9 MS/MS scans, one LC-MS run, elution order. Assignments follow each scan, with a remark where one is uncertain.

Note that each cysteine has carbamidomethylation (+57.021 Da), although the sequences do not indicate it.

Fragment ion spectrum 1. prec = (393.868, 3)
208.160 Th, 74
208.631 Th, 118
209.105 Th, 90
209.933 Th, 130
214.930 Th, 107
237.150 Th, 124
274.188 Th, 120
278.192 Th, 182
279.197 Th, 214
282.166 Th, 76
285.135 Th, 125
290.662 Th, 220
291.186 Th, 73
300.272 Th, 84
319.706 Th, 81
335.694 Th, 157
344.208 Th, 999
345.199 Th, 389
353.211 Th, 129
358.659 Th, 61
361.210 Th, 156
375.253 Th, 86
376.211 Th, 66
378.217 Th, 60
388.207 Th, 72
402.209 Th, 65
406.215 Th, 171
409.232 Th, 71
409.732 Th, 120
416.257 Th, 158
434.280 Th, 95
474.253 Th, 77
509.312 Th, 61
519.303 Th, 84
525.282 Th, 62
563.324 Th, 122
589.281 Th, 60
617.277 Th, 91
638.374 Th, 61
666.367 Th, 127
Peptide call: S[+79.9663]R[+6.0201]SSIFHAGK[+4.0251]
Match probability: 0.50
Also possible: SR[+6.0201]S[+79.9663]SIFHAGK[+4.0251] 0.25; SR[+6.0201]SS[+79.9663]IFHAGK[+4.0251] 0.20
The doubt is over which residue is modified.
Peak identities for the first candidate:
  208.160 y2
  208.631 y4^2
  279.197 y3
  282.166 y5^2
  361.210 parent-H3PO4^3
  406.215 b4-H3PO4
  416.257 y4
  519.303 b5-H3PO4
  563.324 y5
  589.281 a5
  617.277 b5
  666.367 b6-H3PO4

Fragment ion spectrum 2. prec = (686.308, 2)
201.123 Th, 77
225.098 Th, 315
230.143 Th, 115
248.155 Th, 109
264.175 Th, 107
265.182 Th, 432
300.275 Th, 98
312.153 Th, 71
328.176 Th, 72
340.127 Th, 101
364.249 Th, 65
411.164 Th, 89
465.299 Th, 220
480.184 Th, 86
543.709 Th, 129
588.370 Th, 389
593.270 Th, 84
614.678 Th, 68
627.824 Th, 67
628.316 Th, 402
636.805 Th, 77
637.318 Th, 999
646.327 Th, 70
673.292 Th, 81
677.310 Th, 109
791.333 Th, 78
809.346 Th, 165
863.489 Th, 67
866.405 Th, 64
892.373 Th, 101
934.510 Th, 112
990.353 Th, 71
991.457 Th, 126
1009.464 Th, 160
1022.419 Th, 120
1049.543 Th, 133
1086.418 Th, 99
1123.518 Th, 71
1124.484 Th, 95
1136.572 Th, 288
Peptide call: HSDAS[+79.9663]LTDTVNK[+4.0251]
Match probability: 0.80
Also possible: HSDASLT[+79.9663]DTVNK[+4.0251] 0.20
The doubt is over which residue is modified.
Peak identities for the first candidate:
  201.123 int TV
  225.098 b2
  248.155 y2-NH3
  265.182 y2
  340.127 b3
  364.249 y3
  411.164 b4
  465.299 y4
  480.184 b5-H3PO4
  593.270 b6-H3PO4
  637.318 parent-H3PO4^2
  677.310 parent-H2O^2
  809.346 b8-H3PO4
  934.510 y9-H3PO4
  990.353 b9-H2O
  1009.464 b10-H3PO4
  1049.543 y10-H3PO4
  1136.572 y11-H3PO4

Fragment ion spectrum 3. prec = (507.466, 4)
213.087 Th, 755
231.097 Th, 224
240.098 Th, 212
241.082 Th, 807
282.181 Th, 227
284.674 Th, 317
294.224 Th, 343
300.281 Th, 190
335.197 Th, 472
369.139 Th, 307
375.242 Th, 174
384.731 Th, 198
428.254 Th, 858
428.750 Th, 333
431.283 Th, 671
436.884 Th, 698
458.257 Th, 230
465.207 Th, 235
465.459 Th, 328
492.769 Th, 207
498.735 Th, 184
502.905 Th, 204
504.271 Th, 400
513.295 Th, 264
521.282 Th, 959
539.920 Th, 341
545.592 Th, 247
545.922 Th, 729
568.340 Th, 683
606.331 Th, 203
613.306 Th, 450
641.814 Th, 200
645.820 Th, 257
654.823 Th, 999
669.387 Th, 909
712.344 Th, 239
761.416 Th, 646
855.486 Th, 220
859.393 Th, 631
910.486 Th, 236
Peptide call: EEQTDTS[+79.9663]DGESVTHHIR[+6.0201]
Match probability: 0.90
Also possible: EEQTDT[+79.9663]SDGESVTHHIR[+6.0201] 0.05
The doubt is over which residue is modified.
Peak identities for the first candidate:
  231.097 a2
  241.082 b2-H2O
  284.674 y4^2
  294.224 y2
  335.197 y5^2
  369.139 b3-H2O
  384.731 y6^2
  428.254 y7^2
  431.283 y3
  492.769 y8^2
  521.282 y9^2
  568.340 y4
  613.306 y11-H3PO4^2
  669.387 y5
  855.486 y7

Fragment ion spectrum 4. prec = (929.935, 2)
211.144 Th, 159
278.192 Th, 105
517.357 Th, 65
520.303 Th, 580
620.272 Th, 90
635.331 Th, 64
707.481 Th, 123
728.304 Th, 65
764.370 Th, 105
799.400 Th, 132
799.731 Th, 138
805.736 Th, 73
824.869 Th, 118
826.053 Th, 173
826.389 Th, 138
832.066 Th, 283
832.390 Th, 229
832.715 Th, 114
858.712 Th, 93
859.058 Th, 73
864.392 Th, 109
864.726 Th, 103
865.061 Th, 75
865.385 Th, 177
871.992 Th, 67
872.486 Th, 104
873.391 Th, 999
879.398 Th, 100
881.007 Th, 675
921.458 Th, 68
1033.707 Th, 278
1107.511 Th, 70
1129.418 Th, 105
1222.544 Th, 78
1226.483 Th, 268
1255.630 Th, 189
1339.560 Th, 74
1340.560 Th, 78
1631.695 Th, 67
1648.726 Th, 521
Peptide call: LPPNTNDEVDEDPTGNK[+4.0251]
Match probability: 0.99
Also possible: none
Peak identities:
  211.144 b2
  520.303 y5
  635.331 y6
  764.370 y7
  824.869 y15^2
  864.392 y16-H2O^2
  873.391 y16^2
  879.398 y8
  1107.511 y10
  1222.544 y11
  1339.560 b12
  1340.560 b12 13C
  1631.695 y15-NH3
  1648.726 y15

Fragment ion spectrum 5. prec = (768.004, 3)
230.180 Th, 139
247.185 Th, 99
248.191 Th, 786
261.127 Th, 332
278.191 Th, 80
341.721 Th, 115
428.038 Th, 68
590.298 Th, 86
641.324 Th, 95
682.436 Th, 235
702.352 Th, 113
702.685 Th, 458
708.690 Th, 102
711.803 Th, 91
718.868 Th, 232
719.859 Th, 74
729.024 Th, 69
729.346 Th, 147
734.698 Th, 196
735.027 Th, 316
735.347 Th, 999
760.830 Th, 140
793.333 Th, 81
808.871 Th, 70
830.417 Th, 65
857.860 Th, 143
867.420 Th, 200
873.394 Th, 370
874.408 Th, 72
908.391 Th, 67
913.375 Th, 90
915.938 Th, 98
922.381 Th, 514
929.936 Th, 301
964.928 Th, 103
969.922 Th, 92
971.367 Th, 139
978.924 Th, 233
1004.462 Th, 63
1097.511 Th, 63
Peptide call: GR[+6.0201]TAS[+79.9663]ETR[+6.0201]SEGS[+79.9663]EYEEIPK[+4.0251]
Match probability: 0.15
Also possible: GR[+6.0201]TAS[+79.9663]ETR[+6.0201]S[+79.9663]EGSEYEEIPK[+4.0251] 0.15; GR[+6.0201]TASETR[+6.0201]S[+79.9663]EGS[+79.9663]EYEEIPK[+4.0251] 0.10; GR[+6.0201]T[+79.9663]ASETR[+6.0201]SEGS[+79.9663]EYEEIPK[+4.0251] 0.10; something unlisted 0.50
The doubt is over which residue is modified.
Peak identities for the first candidate:
  230.180 y2-H2O
  248.191 y2
  590.298 b6-H3PO4
  711.803 b13-H3PO4^2
  735.347 parent-H3PO4^3
  793.333 b14-H3PO4^2
  857.860 b15-H3PO4^2
  922.381 b16-H3PO4^2
  971.367 b16^2
  978.924 b17-H3PO4^2

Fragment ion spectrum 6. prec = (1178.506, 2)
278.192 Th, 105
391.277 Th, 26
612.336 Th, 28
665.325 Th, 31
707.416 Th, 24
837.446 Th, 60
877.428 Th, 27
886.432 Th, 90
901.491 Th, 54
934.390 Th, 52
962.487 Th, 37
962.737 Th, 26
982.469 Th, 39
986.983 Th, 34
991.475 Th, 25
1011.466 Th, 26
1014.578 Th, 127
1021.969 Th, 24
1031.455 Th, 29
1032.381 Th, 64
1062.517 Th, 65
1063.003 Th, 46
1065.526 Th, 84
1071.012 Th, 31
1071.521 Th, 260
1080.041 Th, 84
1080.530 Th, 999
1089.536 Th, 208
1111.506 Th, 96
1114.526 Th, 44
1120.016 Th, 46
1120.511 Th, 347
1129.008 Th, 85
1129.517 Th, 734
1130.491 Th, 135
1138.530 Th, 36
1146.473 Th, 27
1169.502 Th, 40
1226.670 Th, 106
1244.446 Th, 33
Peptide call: TNS[+79.9663]SDSER[+6.0201]S[+79.9663]PDLGHSTQIPR[+6.0201]
Match probability: 0.40
Also possible: TNSS[+79.9663]DSER[+6.0201]S[+79.9663]PDLGHSTQIPR[+6.0201] 0.35; T[+79.9663]NSSDSER[+6.0201]S[+79.9663]PDLGHSTQIPR[+6.0201] 0.10; something unlisted 0.15
The doubt is over which residue is modified.
Peak identities for the first candidate:
  278.192 y2
  391.277 y3
  707.416 y6
  837.446 y15-H3PO4^2
  877.428 y15-H2O^2
  886.432 y15^2
  901.491 y8
  934.390 b17-H3PO4^2
  1014.578 y9
  1021.969 y18-H3PO4^2
  1032.381 b9-H3PO4
  1129.517 parent-H3PO4^2
  1169.502 parent-H2O^2
  1226.670 y11
  1244.446 b11-H3PO4

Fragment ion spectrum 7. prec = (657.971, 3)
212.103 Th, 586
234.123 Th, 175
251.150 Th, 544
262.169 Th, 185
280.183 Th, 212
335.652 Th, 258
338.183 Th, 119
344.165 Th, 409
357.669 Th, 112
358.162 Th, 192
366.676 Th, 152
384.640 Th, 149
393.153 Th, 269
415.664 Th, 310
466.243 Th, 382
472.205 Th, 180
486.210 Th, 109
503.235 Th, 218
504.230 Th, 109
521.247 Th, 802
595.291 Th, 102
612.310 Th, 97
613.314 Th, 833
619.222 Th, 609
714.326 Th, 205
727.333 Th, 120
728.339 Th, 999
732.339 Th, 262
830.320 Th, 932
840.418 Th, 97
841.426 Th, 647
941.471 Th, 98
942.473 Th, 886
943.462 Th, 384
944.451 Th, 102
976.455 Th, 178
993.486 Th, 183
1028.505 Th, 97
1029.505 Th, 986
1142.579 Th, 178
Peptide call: LHSS[+79.9663]NPNLSTLDFGEEK[+4.0251]
Match probability: 0.75
Also possible: LHS[+79.9663]SNPNLSTLDFGEEK[+4.0251] 0.25
The doubt is over which residue is modified.
Peak identities for the first candidate:
  212.103 int NP
  251.150 b2
  262.169 y2-H2O
  280.183 y2
  338.183 b3
  366.676 b7-H3PO4^2
  415.664 b7^2
  466.243 y4
  472.205 b8^2
  521.247 b5-H3PO4
  613.314 y5
  619.222 b5
  728.339 y6
  732.339 b7-H3PO4
  830.320 b7
  841.426 y7
  942.473 y8
  1029.505 y9
  1142.579 y10

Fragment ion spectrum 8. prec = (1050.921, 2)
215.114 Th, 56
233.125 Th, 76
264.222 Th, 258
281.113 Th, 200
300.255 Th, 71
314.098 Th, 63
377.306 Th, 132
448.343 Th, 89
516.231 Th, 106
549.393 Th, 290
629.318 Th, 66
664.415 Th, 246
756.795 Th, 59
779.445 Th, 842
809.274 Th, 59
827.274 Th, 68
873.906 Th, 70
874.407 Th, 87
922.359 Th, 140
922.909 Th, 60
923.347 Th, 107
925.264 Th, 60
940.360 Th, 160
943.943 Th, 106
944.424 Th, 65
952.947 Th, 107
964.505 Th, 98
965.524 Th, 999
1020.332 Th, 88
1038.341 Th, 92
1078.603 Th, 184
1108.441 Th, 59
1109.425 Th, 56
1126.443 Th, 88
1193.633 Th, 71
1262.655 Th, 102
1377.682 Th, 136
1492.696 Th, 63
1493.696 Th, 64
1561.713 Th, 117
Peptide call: GTGQS[+79.9663]DDS[+79.9663]DIWDDTALIK[+4.0251]
Match probability: 0.60
Also possible: GT[+79.9663]GQSDDS[+79.9663]DIWDDTALIK[+4.0251] 0.35
The doubt is over which residue is modified.
Peak identities for the first candidate:
  264.222 y2
  377.306 y3
  448.343 y4
  549.393 y5
  664.415 y6
  779.445 y7
  925.264 b9-H3PO4
  965.524 y8
  1038.341 b10-H3PO4
  1078.603 y9
  1193.633 y10
  1262.655 y11-H3PO4
  1377.682 y12-H3PO4
  1492.696 y13-H3PO4
  1493.696 y13-H3PO4 13C

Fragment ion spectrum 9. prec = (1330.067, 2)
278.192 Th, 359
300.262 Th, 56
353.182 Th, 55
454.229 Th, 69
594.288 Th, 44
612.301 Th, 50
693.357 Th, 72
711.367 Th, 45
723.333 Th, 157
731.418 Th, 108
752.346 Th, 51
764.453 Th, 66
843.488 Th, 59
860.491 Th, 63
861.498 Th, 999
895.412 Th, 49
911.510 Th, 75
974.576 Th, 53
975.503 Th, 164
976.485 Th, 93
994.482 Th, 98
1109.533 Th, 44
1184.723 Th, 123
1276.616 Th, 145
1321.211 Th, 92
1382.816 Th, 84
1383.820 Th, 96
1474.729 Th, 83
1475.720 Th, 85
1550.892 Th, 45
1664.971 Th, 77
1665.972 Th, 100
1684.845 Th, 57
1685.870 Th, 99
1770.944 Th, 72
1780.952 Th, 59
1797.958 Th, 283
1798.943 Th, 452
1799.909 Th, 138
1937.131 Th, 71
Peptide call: QT[+79.9663]EVETVMSEVS[+79.9663]GFPM[+15.9949]PQLDPR[+6.0201]
Match probability: 0.20
Also possible: QTEVET[+79.9663]VMSEVS[+79.9663]GFPM[+15.9949]PQLDPR[+6.0201] 0.10; QTEVETVMS[+79.9663]EVS[+79.9663]GFPM[+15.9949]PQLDPR[+6.0201] 0.05; something unlisted 0.65
The doubt is over which residue is modified.
Peak identities for the first candidate:
  278.192 y2
  723.333 y12^2
  731.418 y6
  911.510 y8-CH4SO
  975.503 y8

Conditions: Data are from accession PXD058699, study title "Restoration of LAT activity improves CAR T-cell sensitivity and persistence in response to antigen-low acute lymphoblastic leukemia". The sample derives from Homo sapiens. Experimental condition: strain: Jurkat (CD22BBz CAR clone) co-incubated with NALM6; material: cells; time: 15 min co-incubation; extract: phosphopeptides (TiO2 and Fe-NTA enrichment); fraction: high pH fraction 5. Digestion was done with trypsin. Spectra from Q Exactive HF-X, fragmentation method HCD.